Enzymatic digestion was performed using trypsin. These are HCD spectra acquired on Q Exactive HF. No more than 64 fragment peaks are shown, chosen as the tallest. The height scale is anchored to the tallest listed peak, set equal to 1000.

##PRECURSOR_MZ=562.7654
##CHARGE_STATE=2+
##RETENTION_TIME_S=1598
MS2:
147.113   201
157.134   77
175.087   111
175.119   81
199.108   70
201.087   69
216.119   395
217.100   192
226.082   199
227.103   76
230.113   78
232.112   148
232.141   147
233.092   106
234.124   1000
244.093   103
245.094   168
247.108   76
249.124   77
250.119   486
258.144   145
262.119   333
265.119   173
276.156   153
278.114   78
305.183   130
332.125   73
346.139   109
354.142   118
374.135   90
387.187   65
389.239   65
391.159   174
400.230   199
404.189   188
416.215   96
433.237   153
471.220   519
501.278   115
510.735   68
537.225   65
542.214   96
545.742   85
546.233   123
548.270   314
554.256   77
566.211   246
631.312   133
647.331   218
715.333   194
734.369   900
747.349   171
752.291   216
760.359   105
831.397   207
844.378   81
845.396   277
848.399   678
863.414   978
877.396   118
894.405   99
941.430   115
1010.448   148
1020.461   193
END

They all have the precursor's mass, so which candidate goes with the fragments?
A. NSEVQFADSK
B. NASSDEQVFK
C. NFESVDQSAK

It's C: NFESVDQSAK.

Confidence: 99%
Fragment assignments: 147.113: y1, 234.124: a2, 244.093: int DQ, 245.094: b2-NH3, 262.119: b2, 305.183: y3, 374.135: b3-NH3, 391.159: b3, 416.215: y4-NH3, 433.237: y4, 548.270: y5, 554.256: parent-NH3^2, 647.331: y6, 734.369: y7, 845.396: y8-H2O, 863.414: y8